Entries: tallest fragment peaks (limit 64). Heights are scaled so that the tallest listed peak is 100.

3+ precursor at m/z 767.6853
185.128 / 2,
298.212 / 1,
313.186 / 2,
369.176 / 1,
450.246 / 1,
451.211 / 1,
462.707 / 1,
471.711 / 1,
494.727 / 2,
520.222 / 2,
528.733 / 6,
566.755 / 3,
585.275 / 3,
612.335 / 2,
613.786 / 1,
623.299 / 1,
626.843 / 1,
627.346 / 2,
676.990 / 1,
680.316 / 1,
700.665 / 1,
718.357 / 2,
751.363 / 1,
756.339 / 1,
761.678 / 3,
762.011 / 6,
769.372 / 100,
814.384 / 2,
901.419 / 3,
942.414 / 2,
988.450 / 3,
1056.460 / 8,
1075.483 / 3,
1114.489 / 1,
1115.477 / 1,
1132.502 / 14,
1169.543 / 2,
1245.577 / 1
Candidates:
1. SDR(+10)PSSSSQNIGSSSSNYHQR(+10) [near certain]
Precursor error: +2.6 ppm
Explained intensity: 41%
Bonds covered: 11 of 20
Measured neutral mass: 2300.034 Da
Stretches of unproven order: S1-R3, P4-Q9, S16-Y18
Assignments:
mz,ion
185.13,y1
313.19,y2
369.18,b3
450.25,y3
451.21,y7++
462.71,b9-H2O++
471.71,b9++
494.73,y8++
520.22,b10-NH3++
528.73,b10++
566.76,y10++
585.28,b11++
613.79,b12++
623.30,y11++
680.32,y12++
761.68,precursor-H2O+++
762.01,precursor-NH3+++
814.38,y6
901.42,y7
942.41,b9
988.45,y8
1056.46,b10
1075.48,y9
1114.49,y10-H2O
1115.48,y10-NH3
1132.50,y10
1169.54,b11
1245.58,y11

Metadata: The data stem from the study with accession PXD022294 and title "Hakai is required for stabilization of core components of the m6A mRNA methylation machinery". The sample under study is from Drosophila melanogaster. Sample conditions: strain: S2R+; material: cells; silac mix: Hakai knockdown (heavy) vs lacZ control knockdown (light), forward. Digestion of the proteins employed trypsin. Mass spectrometer Q Exactive Plus, fragmentation HCD.